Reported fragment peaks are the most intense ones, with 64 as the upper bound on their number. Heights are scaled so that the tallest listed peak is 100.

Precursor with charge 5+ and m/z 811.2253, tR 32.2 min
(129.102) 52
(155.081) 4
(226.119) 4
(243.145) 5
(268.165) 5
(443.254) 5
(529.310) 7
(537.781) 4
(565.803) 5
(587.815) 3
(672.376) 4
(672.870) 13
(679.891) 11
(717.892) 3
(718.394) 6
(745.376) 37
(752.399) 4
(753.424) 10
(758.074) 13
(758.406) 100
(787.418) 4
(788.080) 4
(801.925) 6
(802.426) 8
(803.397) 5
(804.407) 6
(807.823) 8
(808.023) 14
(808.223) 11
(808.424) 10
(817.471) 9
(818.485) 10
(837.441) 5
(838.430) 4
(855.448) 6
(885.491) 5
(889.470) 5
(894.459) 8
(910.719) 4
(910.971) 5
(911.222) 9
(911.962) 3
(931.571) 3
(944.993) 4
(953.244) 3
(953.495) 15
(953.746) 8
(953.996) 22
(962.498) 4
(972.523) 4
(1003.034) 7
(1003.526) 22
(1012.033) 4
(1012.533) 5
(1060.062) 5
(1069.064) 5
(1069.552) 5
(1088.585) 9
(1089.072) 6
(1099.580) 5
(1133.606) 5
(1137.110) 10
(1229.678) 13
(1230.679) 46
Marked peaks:
ion	m/z
y5	529.310
y8	885.491
y8^2	443.254
y9	972.523
y11^2	565.803
y14^2	745.376
y15^2	801.925
y16^2	837.441
y17^2	894.459
b2	243.145
b17^2	855.448
b18^2	911.962
b19^2	962.498
b20^2	1012.033
b21^2	1069.064
y10-NH3	1012.533
b2-NH3	226.119
b19-H2O^2	953.495
b19-NH3^2	953.996
b20-H2O^2	1003.034
b20-NH3^2	1003.526
b21-H2O^2	1060.062
precursor-NH3^5	807.823
y15^2 13C	802.426
precursor-NH3^5 13C	808.023
precursor-NH3^5 13C2	808.223
precursor-NH3^5 13C3	808.424
Proposed sequence: NKGINGADAQEALDRVGITVNKNAIPFDTGSPMKPSGIR
Est. probability: 90%
Next best: n/a
Formula: C173H287N53O57S; Precursor mass error: -0.2 ppm; Matched intensity: 37%; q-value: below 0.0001; Protein match: Serine hydroxymethyltransferase (glyA, B2UM06); Precursor neutral mass: 4051.090 Da; Order not fixed by the main ion series: N1-K2, G3-G17, P26-D28, T29-G30, P32-K34, P35-R39

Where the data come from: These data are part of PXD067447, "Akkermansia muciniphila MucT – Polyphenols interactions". Species: Akkermansia muciniphila ATCC BAA-835. Experimental condition: strain: MucT (ATCC BAA-835); material: cells; medium: basal medium; treatment: vehicle control; time: 12 h. The protease here was trypsin. MS/MS on Orbitrap Exploris 480, fragmentation by HCD.